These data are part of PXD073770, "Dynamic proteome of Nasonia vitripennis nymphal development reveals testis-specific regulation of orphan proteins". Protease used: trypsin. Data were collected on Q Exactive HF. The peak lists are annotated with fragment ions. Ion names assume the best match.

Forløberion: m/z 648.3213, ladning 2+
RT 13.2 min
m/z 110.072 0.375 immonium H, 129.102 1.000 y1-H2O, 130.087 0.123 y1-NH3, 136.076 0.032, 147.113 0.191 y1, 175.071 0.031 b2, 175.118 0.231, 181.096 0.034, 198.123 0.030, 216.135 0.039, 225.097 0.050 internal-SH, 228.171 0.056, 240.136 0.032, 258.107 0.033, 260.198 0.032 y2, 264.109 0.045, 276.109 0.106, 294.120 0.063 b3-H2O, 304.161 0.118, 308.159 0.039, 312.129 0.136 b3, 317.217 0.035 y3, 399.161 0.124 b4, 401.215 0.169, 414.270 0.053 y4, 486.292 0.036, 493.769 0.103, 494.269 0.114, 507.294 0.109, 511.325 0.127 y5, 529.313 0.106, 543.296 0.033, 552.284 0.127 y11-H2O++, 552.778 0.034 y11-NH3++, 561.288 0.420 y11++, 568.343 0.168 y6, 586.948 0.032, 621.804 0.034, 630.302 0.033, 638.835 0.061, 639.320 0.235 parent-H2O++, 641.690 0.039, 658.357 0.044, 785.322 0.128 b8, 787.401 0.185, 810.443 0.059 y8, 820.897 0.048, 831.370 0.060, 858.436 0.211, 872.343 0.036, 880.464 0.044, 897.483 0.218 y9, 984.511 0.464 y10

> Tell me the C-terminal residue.
Lysine (K).

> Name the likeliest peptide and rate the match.
SSHSSNQGPPGLK (high)